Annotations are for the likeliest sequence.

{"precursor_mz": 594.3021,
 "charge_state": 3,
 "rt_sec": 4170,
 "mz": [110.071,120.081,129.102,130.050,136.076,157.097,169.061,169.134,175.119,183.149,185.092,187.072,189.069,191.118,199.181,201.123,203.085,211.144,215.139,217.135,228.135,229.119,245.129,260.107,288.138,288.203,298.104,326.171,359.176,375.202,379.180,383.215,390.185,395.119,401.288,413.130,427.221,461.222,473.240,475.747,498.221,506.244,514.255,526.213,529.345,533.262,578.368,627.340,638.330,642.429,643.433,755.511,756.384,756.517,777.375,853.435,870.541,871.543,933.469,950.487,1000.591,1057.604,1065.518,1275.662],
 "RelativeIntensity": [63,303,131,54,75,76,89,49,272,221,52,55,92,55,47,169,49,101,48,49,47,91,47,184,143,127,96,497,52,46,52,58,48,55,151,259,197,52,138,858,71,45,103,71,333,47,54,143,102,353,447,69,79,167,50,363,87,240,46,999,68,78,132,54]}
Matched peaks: 175.12 (y1); 383.22 (y3); 514.26 (y4); 627.34 (y5); 756.38 (y6); 853.44 (y7); 427.22 (y7^2); 950.49 (y8); 475.75 (y8^2); 1065.52 (y9); 533.26 (y9^2); 1275.66 (y11); 638.33 (y11^2); 157.10 (b2); 288.14 (b3); 359.18 (b4); 506.24 (b5); 933.47 (y8-NH3); 129.10 (a2); 183.15 (int. PL-CO); 189.07 (int. GM); 201.12 (int. LD-CO); 203.09 (int. MA); 211.14 (int. PL); 217.14 (int. FP-CO); 229.12 (int. LD); 245.13 (int. FP); 260.11 (int. GMA); 326.17 (int. PLD); 473.24 (int. FPLD); 110.07 (imm. H); 120.08 (imm. F)
Possible sequences:
1. VGMAFPLDPPELMAHR: firm, 99%
PTMs: none | Calculated monoisotopic mass: 1779.8800 Da | Backbone bonds with an ion: 12 of 15 | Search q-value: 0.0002 | Precursor neutral mass: 1779.884 Da | Cleavage: one end was not made by the enzyme | Residues whose order the peaks leave open: V1-G2, P6-L7, A14-H15

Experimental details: The proteins had been digested by trypsin. MS2 spectra: HCD, acquired on Orbitrap Exploris 480.